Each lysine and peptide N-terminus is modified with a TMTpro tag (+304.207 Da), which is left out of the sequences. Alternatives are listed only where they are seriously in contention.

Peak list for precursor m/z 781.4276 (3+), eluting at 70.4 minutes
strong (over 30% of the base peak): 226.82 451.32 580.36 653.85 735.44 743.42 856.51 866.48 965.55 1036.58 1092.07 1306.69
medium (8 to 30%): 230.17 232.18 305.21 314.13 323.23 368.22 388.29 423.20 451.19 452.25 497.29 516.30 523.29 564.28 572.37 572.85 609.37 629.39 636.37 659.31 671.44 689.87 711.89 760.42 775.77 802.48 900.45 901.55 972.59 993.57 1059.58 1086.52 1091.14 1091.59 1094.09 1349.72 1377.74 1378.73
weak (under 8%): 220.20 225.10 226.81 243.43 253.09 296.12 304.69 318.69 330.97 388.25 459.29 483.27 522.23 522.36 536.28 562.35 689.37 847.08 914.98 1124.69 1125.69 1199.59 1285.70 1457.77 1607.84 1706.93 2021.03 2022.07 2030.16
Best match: M(ox)AIVMVAPTDHLYEK, probability 99%
Formula: C93[13C]14H174N20[15N]4O29S2; Error: -2.6 ppm; Explained intensity: 58%; Backbone bonds with an ion: 12 of 14; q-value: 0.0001; Protein match: Glutamine--fructose-6-phosphate aminotransferase [isomerizing] (glmS, Q6MHW0); Location: 534-548; Organism: Bdellovibrio bacteriovorus; Precursor neutral mass: 2341.261 Da
Peak annotations: int DH-CO (225.10) | int DH (253.09) | int PTD-H2O (296.12) | tag ion (305.21) | int PTD (314.13) | int PTDH (451.19) | y1 (451.32) | b1 (452.25) | b2-CH4SO (459.29) | y5++ (497.29) | b2 (523.29) | y2-H2O (562.35) | int PTDHL (564.28) | b3-CH4SO (572.37) | y2 (580.36) | b3 (636.37) | y8++ (653.85) | b4-CH4SO (671.44) | y9++ (689.37) | y9++ M+1 (689.87) | b4 (735.44) | y3 (743.42) | b5-CH4SO (802.48) | y4 (856.51) | b5 (866.48) | b6-CH4SO (901.55) | b6 (965.55) | b7-CH4SO (972.59) | y5 (993.57) | b7 (1036.58) | b10-CH4SO (1285.70) | y8 (1306.69) | b10 (1349.72) | y9 (1377.74) | y9 M+1 (1378.73) | y11 (1607.84)

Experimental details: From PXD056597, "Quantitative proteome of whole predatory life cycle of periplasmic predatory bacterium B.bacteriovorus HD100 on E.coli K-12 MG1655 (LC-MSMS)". The biological source of the sample is Bdellovibrio bacteriovorus HD100. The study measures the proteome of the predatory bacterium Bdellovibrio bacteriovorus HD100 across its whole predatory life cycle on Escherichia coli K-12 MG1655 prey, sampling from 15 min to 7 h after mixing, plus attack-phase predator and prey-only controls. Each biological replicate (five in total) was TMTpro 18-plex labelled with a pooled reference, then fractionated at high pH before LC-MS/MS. Recorded for this sample: strain: HD100 and K-12 MG1655; material: cell pellet; genotype: wild type; medium: Ca/HEPES buffer. The sample was digested using trypsin. Spectra from Orbitrap Fusion Lumos.